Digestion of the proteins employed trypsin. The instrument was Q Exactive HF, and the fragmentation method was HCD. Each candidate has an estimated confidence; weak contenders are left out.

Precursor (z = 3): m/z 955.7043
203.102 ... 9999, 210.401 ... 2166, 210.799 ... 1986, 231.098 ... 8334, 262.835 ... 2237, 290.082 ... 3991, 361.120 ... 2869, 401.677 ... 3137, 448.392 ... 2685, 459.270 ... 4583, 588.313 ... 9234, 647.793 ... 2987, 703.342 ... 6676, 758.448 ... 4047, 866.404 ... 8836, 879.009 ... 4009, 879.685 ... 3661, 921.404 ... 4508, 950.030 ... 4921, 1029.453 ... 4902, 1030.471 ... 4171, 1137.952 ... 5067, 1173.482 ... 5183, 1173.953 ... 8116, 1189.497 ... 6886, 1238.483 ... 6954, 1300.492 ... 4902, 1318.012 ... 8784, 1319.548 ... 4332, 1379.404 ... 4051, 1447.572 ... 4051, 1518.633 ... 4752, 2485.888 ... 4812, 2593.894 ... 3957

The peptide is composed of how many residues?
The peptide has 23 residues.

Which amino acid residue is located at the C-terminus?
R, that is, arginine.

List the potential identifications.
TEC(cam)EAC(cam)NC(cam)HGKAEEC(cam)YYDENVAR
Reliability: 99%

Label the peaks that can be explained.
203.102 a2
231.098 b2
290.082 internal-EC(cam)
361.120 internal-C(cam)EA
459.270 y4
588.313 y5
703.342 y6
866.404 y7
879.009 y21^3
950.030 prec-17^3
1029.453 y8
1137.952 y18^2
1173.482 y19^2
1189.497 y9
1318.012 y21^2
1447.572 y11
1518.633 y12